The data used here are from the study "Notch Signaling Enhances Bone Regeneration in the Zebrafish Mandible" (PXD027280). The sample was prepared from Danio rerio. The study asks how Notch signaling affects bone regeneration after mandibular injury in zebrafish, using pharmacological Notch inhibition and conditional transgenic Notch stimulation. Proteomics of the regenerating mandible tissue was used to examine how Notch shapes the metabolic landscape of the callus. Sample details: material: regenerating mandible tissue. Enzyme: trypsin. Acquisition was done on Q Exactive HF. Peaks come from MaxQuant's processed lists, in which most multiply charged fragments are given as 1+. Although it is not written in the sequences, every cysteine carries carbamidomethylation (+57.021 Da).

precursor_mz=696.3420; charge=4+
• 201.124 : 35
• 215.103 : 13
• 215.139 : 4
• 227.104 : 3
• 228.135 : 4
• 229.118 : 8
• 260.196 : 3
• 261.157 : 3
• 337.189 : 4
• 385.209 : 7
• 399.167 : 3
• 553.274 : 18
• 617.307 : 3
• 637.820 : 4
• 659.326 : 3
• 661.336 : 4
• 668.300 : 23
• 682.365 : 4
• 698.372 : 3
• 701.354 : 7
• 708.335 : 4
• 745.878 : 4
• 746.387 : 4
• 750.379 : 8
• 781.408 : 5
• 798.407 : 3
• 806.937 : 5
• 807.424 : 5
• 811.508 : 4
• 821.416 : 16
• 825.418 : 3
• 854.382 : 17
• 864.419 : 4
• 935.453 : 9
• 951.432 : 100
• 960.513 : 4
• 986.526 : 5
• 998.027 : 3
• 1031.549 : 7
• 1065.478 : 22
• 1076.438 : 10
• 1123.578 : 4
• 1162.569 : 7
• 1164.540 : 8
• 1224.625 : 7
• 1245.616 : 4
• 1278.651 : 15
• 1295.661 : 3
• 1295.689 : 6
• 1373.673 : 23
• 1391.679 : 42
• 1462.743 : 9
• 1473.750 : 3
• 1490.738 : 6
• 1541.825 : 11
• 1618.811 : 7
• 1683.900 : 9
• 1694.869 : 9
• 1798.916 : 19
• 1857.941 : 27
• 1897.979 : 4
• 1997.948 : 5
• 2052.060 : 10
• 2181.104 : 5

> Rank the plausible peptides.
#1 APSDLSHLPISDTGVQVNPWDYSQR | secure

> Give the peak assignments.
553.274 -> y4, 668.300 -> y5 +D, 854.382 -> y6 +W, 951.432 -> y7 +P, 1065.478 -> y8 +N, 1164.540 -> y9 +V, 708.335 -> b7, 821.416 -> b8 +L, 1031.549 -> b10 +PI, 617.307 -> b12++ +SD, 1391.679 -> b14 +TG, 1490.738 -> b15 +V, 745.878 -> b15++, 1618.811 -> b16 +Q, 1373.673 -> b14-H2O, 228.135 -> a3, 201.124 -> LS internal, 229.118 -> DL internal, 399.167 -> PWD internal

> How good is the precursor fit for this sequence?
Compared with the calculated m/z (696.3412), the error amounts to +1.1 ppm.

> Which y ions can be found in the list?
y4, y5, y6, y7, y8 and y9.